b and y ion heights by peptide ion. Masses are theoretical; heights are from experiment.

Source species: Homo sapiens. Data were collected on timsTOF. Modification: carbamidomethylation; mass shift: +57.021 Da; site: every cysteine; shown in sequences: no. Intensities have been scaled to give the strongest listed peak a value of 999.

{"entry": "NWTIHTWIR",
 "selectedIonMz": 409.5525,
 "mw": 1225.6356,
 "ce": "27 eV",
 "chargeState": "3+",
 "m_z": [356.698, 413.240, 463.764, 474.282, 575.330, 712.389, 825.473, 926.521],
 "rel": [599, 559, 799, 519, 999, 766, 340, 593],
 "ion": ["y5++", "y6++", "y7++", "y3", "y4", "y5", "y6", "y7"]}

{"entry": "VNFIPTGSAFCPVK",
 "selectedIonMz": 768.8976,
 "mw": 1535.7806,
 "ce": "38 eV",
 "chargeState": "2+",
 "m_z": [214.119, 343.234, 361.187, 474.271, 503.265, 571.324, 650.333, 672.372, 729.393, 808.402, 865.424, 966.471, 1063.524, 1176.608],
 "rel": [637, 973, 870, 603, 586, 818, 362, 215, 181, 77, 629, 77, 999, 241],
 "ion": ["b2", "y3", "b3", "b4", "y4", "b5", "y5", "b6", "b7", "y7", "y8", "y9", "y10", "y11"]}

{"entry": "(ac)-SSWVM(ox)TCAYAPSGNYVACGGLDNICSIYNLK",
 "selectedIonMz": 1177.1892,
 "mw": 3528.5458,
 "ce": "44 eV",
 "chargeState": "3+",
 "m_z": [374.240, 537.303, 650.387, 733.869, 897.450, 1109.517, 1193.562, 1239.604, 1466.731],
 "rel": [437, 846, 465, 999, 409, 243, 361, 291, 347],
 "ion": ["y3", "y4", "y5", "y13++", "y7", "y20++", "y22++", "y10", "y13"]}

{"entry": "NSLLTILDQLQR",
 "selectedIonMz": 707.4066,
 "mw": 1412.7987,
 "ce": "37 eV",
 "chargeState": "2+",
 "m_z": [202.082, 315.166, 416.262, 428.250, 529.298, 544.320, 642.382, 659.347, 772.431, 870.493, 885.515, 986.563, 1099.647, 1212.731, 1299.763],
 "rel": [166, 816, 376, 329, 188, 248, 230, 999, 482, 431, 435, 833, 235, 162, 38],
 "ion": ["b2", "b3", "y3", "b4", "b5", "y4", "b6", "y5", "y6", "b8", "y7", "y8", "y9", "y10", "y11"]}

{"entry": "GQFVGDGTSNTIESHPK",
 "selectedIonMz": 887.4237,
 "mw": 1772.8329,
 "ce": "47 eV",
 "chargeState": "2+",
 "m_z": [186.087, 333.156, 381.224, 432.224, 468.257, 597.299, 661.294, 762.342, 811.431, 925.474, 1113.553, 1285.602, 1342.623],
 "rel": [440, 538, 425, 205, 999, 394, 179, 210, 328, 292, 256, 266, 61],
 "ion": ["b2", "b3", "y3", "b4", "y4", "y5", "b7", "b8", "y7", "y8", "y10", "y12", "y13"]}

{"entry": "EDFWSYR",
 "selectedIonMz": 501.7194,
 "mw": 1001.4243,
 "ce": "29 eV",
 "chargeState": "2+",
 "m_z": [338.182, 392.145, 425.214, 578.225, 611.294, 758.362, 873.389],
 "rel": [195, 187, 820, 309, 999, 317, 248],
 "ion": ["y2", "b3", "y3", "b4", "y4", "y5", "y6"]}

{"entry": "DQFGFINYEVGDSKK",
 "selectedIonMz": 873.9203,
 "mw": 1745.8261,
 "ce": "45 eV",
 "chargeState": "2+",
 "m_z": [448.183, 534.288, 595.251, 633.357, 708.335, 762.399, 822.378, 925.463, 1039.505, 1152.589, 1299.658, 1356.679],
 "rel": [613, 452, 452, 377, 85, 500, 434, 679, 537, 434, 999, 622],
 "ion": ["b4", "y5", "b5", "y6", "b6", "y7", "b7", "y8", "y9", "y10", "y11", "y12"]}

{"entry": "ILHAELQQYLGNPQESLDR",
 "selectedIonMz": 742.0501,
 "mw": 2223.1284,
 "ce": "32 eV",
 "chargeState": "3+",
 "m_z": [364.234, 403.230, 403.232, 422.712, 467.261, 490.262, 548.793, 564.314, 605.335, 619.305, 677.398, 690.867, 747.363, 805.457, 844.416, 933.515, 958.459, 1015.480, 1096.579, 1128.564, 1209.663, 1266.684],
 "rel": [999, 572, 726, 854, 897, 572, 521, 410, 862, 649, 487, 760, 538, 248, 819, 384, 495, 555, 376, 341, 188, 521],
 "ion": ["b3", "y3", "b7++", "y7++", "b8++", "y4", "b9++", "b5", "b10++", "y5", "b6", "b12++", "y6", "b7", "y7", "b8", "y8", "y9", "b9", "y10", "b10", "b11"]}